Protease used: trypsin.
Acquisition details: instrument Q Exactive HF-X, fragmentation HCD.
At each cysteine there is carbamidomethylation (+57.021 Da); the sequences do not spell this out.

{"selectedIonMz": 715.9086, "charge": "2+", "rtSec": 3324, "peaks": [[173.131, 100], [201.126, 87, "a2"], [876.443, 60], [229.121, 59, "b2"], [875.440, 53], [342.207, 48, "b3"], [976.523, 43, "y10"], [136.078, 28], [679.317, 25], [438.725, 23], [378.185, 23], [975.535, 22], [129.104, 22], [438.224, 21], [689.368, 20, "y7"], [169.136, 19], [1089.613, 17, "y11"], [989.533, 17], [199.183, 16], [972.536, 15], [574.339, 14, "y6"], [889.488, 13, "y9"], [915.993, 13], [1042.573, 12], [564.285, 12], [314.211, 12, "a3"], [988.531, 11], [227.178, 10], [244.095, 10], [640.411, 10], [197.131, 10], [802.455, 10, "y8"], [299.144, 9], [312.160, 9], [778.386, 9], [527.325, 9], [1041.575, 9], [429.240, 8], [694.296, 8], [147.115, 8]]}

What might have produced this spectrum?
DLLISSIN(deam)GGITAR
Estimated probability: 0.99

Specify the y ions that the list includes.
y6, y7, y8, y9, y10 and y11.

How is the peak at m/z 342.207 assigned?
m/z 342.207 corresponds to b3, i.e. the first 3 residues (DLL), charge 1+.

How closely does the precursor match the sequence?
A theoretical m/z of 715.8961 puts the error at +17.5 ppm.

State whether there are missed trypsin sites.
Missed sites: 0.